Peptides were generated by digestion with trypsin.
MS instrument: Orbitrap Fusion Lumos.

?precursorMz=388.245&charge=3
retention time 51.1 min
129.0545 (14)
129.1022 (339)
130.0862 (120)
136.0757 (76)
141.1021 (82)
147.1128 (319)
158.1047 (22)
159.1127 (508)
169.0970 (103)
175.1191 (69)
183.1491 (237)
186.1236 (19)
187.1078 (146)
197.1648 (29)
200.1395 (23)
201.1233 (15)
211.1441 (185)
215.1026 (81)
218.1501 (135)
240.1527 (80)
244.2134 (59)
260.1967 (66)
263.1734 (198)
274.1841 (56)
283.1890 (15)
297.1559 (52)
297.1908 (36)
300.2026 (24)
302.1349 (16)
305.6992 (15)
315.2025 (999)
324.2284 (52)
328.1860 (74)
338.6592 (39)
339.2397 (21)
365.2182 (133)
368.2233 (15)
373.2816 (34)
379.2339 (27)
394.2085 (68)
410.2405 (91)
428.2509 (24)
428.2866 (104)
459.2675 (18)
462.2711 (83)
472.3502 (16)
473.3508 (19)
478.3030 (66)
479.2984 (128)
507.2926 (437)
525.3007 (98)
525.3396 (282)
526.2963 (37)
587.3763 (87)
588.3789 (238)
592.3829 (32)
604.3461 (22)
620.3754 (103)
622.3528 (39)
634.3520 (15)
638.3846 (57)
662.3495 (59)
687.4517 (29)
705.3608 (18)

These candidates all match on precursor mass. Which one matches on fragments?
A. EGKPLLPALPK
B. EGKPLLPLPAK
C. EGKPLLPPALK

EGKPLLPLPAK, labeled B. b and y ions that find a matching peak: 7 for A, 10 for B and 8 for C.

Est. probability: 99%
Peak labels:
315.2025  y3
507.2926  b5-18
129.1022  y1-18
147.1128  y1
525.3396  y5
183.1491  PL-28 internal
263.1734  y5^2
211.1441  PL internal
218.1501  y2
130.0862  y1-17
428.2866  y4
620.3754  b6-18
169.0970  PA internal
525.3007  b5
141.1021  PA-28 internal
394.2085  b4-18
638.3846  b6
324.2284  PLL internal
297.1559  b3-18
297.1908  y3-18
379.2339  PLPA internal
200.1395  y2-18
158.1047  y3^2
339.2397  KPL internal
186.1236  GK internal
368.2233  b7^2
201.1233  y2-17
Another precursor seems to contribute: SVDVLLK, 2+, precursor 387.24. Ions: b2 187.1078, y2 260.1967, b3 302.1349, y3 373.2816, y4 472.3502, y5 587.3763